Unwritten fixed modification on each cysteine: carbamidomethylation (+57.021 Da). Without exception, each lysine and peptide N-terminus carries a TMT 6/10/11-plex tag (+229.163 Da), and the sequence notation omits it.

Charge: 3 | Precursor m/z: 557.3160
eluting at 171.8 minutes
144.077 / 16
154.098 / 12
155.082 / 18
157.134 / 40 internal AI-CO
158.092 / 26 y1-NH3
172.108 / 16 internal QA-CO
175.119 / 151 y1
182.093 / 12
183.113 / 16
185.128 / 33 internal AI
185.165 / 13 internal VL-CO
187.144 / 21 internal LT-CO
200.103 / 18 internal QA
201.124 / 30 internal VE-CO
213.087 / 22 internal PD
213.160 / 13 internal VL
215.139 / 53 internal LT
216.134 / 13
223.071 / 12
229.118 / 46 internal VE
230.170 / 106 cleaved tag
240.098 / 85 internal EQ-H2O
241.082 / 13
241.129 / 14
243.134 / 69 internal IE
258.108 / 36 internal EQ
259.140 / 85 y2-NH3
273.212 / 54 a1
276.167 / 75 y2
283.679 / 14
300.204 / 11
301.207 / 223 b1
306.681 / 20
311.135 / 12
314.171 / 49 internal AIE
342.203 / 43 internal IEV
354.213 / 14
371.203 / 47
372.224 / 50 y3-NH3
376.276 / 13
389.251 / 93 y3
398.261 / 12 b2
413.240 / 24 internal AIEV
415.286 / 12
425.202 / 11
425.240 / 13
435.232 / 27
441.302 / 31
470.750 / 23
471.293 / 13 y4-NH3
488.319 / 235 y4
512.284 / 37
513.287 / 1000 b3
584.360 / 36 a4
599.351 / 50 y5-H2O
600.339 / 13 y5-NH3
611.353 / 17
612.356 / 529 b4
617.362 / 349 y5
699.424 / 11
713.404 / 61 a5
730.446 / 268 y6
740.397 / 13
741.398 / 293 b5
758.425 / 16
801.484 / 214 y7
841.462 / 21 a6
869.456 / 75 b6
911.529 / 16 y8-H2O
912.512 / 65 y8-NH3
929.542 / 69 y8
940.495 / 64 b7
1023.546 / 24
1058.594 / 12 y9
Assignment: APDVEQAIEVLTR
Certainty: confident
PTMs: only the fixed ones
Molecular formula: C70[13C]4H125N18[15N]O24
Precursor error: +0.7 ppm
Bond coverage: 12 of 12
Protein: Homeobox protein cut-like 1 (CUX1, P39880)
Position in protein: 273-285
Precursor neutral mass: 1668.926 Da
Order not shown by the fragments: none

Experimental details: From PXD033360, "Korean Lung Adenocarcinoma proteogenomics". Organism: Homo sapiens. The sample: material: lung tissue; clinical group: never-smoker lung adenocarcinoma without EGFR or ALK alteration; extract: tryptic peptides, high-pH reversed-phase fraction, global proteome; fraction: 14. Digested with trypsin. Instrument: Q Exactive; fragmentation: HCD.